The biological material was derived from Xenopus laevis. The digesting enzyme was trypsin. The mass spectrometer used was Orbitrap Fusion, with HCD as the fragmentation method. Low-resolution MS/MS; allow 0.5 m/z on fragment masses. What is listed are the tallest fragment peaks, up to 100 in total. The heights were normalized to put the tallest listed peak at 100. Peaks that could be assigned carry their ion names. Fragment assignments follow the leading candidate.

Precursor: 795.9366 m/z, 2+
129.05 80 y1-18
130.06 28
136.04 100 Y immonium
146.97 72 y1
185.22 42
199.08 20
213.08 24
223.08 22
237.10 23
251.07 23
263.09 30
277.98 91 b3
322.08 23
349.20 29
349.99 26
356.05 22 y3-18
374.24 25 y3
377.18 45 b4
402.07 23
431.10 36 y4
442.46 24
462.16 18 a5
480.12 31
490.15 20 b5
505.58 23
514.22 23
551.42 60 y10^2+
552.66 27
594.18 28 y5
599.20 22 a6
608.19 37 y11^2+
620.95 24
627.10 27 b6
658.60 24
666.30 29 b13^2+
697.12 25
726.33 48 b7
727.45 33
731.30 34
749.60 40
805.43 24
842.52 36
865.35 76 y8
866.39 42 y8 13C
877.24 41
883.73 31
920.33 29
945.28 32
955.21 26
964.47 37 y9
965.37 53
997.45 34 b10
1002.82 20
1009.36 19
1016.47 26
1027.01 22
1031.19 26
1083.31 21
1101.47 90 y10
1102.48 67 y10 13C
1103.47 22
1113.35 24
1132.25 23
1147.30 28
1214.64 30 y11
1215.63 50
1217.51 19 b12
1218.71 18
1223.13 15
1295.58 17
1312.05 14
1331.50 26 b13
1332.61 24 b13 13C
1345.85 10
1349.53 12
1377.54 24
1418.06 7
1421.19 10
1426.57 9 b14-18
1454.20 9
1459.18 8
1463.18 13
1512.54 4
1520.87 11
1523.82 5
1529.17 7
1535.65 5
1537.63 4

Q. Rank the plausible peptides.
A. GGYVLHVGTLYGNLK
ID confidence: almost certain, 99%

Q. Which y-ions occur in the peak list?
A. y1, y3, y4, y5, y8, y9, y10 and y11.

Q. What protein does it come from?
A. Alanine--tRNA ligase (LOC100158432, B1WBD3), residues 570 to 584; it is shared, with other genes numbering 1.

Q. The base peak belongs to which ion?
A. At m/z 136.04 the ion is Y immonium, which denotes the immonium ion of tyrosine.

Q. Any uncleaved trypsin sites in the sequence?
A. It has none.